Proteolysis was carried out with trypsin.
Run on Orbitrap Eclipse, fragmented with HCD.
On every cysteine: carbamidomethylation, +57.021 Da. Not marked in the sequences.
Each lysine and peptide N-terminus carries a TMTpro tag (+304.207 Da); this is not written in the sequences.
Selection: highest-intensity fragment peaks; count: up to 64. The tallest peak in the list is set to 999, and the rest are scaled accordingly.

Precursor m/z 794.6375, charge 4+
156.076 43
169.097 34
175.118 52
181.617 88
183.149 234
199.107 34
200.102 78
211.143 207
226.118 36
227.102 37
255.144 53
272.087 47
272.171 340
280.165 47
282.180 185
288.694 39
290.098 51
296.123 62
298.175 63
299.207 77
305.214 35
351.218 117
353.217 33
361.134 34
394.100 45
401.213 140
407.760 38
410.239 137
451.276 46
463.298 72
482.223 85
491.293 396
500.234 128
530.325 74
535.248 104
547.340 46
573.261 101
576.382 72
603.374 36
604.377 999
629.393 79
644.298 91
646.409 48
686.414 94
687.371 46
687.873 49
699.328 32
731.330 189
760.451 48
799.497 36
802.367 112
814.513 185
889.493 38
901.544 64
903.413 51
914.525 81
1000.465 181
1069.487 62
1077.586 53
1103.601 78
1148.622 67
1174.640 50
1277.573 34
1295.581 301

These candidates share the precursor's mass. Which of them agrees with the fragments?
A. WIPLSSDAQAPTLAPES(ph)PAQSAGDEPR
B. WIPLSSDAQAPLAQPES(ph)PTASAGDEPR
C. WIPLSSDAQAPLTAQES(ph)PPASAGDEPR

Answer: B, WIPLSSDAQAPLAQPES(ph)PTASAGDEPR. Ion types: b and y; matched: 12 for A, 15 for B and 13 for C.

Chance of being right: 99%
Annotated peaks:
169.097  internal-AP
175.118  y1
183.149  internal-IP-CO
199.107  internal-PT
200.102  internal-AQ
211.143  internal-IP
226.118  internal-QP
227.102  internal-PE
255.144  y2-NH3
272.087  internal-SSD-H2O
272.171  y2
280.165  internal-PLS-H2O
282.180  internal-APL
290.098  internal-SSD
298.175  internal-PLS
305.214  whole tag
353.217  internal-APLA
361.134  internal-SSDA
394.100  internal-PES(ph)
401.213  y3
410.239  internal-QAPL
463.298  a1
491.293  b1
500.234  internal-PLSSD
535.248  y11-H3PO4++
573.261  y5
576.382  a2
604.377  b2
644.298  y6
731.330  y7
802.367  y8
814.513  b4
901.544  b5
903.413  y9
1000.465  y10
1069.487  y11-H3PO4
1103.601  b7
1174.640  b8
1277.573  y25-H2O++
1295.581  y13-H3PO4